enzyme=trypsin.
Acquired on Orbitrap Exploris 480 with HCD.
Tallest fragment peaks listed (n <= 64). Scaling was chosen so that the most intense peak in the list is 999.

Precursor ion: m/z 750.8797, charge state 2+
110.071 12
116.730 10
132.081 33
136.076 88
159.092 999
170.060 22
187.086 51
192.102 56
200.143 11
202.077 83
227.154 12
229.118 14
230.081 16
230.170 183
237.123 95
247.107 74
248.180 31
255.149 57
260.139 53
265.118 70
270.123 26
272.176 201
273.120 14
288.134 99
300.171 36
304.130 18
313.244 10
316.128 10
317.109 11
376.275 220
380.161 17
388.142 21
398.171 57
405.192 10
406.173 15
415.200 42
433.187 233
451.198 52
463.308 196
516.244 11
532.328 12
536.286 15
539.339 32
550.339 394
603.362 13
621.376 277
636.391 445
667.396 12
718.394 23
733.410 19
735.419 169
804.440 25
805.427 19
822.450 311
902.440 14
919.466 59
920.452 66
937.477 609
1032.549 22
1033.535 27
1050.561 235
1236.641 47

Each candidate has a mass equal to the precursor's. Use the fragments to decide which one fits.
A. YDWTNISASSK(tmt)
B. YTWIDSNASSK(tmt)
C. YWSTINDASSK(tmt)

Choice B, YTWIDSNASSK(tmt).

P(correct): 99%
Ion assignments: 136.076 -> imm(Y) | 159.092 -> imm(W) | 229.118 -> int ID | 230.170 -> intact tag | 237.123 -> a2 | 247.107 -> b2-H2O | 260.139 -> int TW-CO | 265.118 -> b2 | 270.123 -> int TW-H2O | 272.176 -> int WI-CO | 273.120 -> int SNA | 288.134 -> int TW | 300.171 -> int WI | 317.109 -> int DSN | 376.275 -> y1 | 415.200 -> int WID | 433.187 -> b3-H2O | 451.198 -> b3 | 463.308 -> y2 | 516.244 -> int TWID | 532.328 -> y3-H2O | 550.339 -> y3 | 603.362 -> y4-H2O | 621.376 -> y4 | 718.394 -> y5-NH3 | 735.419 -> y5 | 804.440 -> y6-H2O | 805.427 -> y6-NH3 | 822.450 -> y6 | 919.466 -> y7-H2O | 920.452 -> y7-NH3 | 937.477 -> y7 | 1032.549 -> y8-H2O | 1033.535 -> y8-NH3 | 1050.561 -> y8 | 1236.641 -> y9